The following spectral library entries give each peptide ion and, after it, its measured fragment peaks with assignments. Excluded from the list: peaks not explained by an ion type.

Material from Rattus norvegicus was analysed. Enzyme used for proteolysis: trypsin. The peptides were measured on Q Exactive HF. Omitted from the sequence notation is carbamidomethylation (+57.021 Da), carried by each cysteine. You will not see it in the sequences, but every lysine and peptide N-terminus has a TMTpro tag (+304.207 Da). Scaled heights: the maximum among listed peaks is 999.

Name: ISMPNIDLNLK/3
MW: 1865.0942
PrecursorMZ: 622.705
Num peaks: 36
184.108 35 PN-CO internal
200.139 42 NI-CO internal
201.123 57 ID-CO internal
212.103 256 PN internal
228.134 49 NI internal
229.118 47 ID internal
305.214 90 whole tag
325.187 30 PNI internal
343.161 33 NID internal
390.304 42 a1
418.299 181 b1
440.214 242 PNID internal
451.320 632 y1
456.245 14 NIDL internal
487.320 86 b2-H2O
505.331 354 b2
564.404 280 y2
608.376 142 a3
618.360 203 b3-H2O
636.371 999 b3
661.421 112 y3-NH3
678.447 330 y3
733.424 34 b4
774.505 49 y4-NH3
791.531 87 y4
819.472 56 a5
847.466 630 b5
889.531 73 y5-NH3
906.558 108 y5
932.554 31 a6
960.551 74 b6
1002.618 11 y6-NH3
1019.641 11 y6
1058.552 48 b7-NH3
1075.578 229 b7
1188.659 11 b8
Probability: 99%

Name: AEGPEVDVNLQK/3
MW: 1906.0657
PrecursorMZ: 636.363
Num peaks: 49
155.081 15 GP internal
186.124 11 VN-CO internal
187.108 105 VD-CO internal
199.108 18 PE-CO internal
200.139 83 NL-CO internal
214.119 48 VN internal
215.102 96 VD internal
227.103 71 PE internal
228.134 32 NL internal
242.150 16 LQ internal
284.124 40 EGP internal
290.193 11 y2^2
305.214 88 whole tag
326.171 14 PEV internal
327.203 15 VNL internal
329.146 30 DVN internal
346.735 10 y3^2
348.256 23 a1
376.251 160 b1
441.198 61 PEVD internal
442.230 14 DVNL internal
451.320 573 y1
477.299 14 a2
505.294 233 b2
544.305 51 b3-H2O
561.367 51 y2-H2O
562.315 567 b3
562.351 213 y2-NH3
579.378 429 y2
659.368 89 b4
673.385 11 y9^2
692.463 176 y3
760.416 89 a5
770.400 67 b5-H2O
788.410 999 b5
789.479 83 y4-NH3
806.505 189 y4
859.484 41 a6
869.468 25 b6-H2O
887.478 209 b6
888.546 21 y5-NH3
905.573 19 y5
984.496 58 b7-H2O
1002.505 718 b7
1003.576 12 y6-NH3
1020.600 16 y6
1101.575 74 b8
1215.616 72 b9
1328.701 42 b10
Probability: 99%